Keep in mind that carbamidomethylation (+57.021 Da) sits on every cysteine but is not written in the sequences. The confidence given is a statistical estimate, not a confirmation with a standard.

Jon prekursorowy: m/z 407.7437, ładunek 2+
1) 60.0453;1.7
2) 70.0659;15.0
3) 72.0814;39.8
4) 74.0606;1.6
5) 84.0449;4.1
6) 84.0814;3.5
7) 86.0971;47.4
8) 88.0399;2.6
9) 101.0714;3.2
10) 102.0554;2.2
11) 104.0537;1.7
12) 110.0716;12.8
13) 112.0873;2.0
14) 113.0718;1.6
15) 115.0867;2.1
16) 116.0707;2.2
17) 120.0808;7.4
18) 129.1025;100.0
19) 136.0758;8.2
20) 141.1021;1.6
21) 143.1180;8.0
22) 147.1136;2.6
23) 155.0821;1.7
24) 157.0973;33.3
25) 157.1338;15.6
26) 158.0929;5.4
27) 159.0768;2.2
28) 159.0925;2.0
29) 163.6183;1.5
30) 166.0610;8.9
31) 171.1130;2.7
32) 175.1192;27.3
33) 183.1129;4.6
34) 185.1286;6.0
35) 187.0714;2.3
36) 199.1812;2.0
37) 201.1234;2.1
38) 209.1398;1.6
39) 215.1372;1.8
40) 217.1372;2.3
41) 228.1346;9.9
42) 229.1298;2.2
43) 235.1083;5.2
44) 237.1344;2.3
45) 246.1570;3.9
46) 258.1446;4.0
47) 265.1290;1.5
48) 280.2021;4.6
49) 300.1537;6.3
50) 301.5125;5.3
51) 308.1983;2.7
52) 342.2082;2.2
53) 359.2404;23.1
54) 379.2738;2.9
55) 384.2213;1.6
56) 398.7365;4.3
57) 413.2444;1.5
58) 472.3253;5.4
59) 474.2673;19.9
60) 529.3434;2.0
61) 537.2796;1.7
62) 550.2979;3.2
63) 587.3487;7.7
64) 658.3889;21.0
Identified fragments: y1 175.1192 | y2 246.1570 | y3 359.2404 | y4 474.2673 | y5 587.3487 | y6 658.3889 | b2 157.0973 | b3 228.1346 | y1-NH3 158.0929 | y2-NH3 229.1298 | a2 129.1025 | precursor-H2O²⁺ 398.7365 | internal VA-CO 143.1180 | internal AL-CO 157.1338 | internal VA 171.1130 | internal AL 185.1286 | internal ALD 300.1537 | V immonium 72.0814 | L/I immonium 86.0971 | D immonium 88.0399 | R-NH3 immonium 112.0873
Candidate peptides:
1. GVALDLAR | 99%
Mods: none
Molecular formula: C35H63N11O11
Error: +2.4 ppm
Backbone bonds with an ion: 6 of 7
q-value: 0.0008
Protein's organism: Streptomyces peucetius
Neutral mass: 813.473 Da
Residues the ladder does not order: G1-V2

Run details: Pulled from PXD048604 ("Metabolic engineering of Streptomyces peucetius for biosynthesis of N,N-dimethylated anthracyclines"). Material from Streptomyces peucetius subsp. caesius was analysed. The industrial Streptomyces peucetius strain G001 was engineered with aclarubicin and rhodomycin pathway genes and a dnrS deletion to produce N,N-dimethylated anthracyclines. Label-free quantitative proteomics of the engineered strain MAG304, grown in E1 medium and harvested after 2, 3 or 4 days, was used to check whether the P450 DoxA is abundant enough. Digest: trypsin. The instrument in this experiment was Q Exactive HF; ions were fragmented by HCD.